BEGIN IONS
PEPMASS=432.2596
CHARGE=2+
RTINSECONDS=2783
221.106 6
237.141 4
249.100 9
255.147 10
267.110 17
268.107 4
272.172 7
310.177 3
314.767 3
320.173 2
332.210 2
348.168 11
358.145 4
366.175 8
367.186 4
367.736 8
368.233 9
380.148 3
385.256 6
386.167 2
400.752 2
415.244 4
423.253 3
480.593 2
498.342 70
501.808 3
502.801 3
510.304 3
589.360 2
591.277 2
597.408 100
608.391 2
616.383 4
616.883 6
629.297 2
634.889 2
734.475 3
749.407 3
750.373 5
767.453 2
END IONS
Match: EHVIIPR
Probability: 99%
Monoisotopic mass: 862.5025 Da
Precursor mass error: +2.5 ppm
Cleavages seen: 5 of 6
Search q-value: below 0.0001
Termini: one end was not made by the enzyme
Residues the ladder does not order: P6-R7
Peak identities:
249.100 → b2-H2O
255.147 → y2-NH3
267.110 → b2
272.172 → y2
348.168 → b3-H2O
366.175 → b3
367.736 → y6++
368.233 → y3-NH3
385.256 → y3
423.253 → precursor-H2O++
498.342 → y4
597.408 → y5
734.475 → y6

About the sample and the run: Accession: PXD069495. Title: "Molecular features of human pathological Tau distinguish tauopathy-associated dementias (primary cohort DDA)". Source species: Homo sapiens. Sample details: material: cerebral cortex; clinical group: Alzheimer disease; extract: sarkosyl-insoluble fraction. Proteins were proteolysed with trypsin. Source instrument: timsTOF Pro.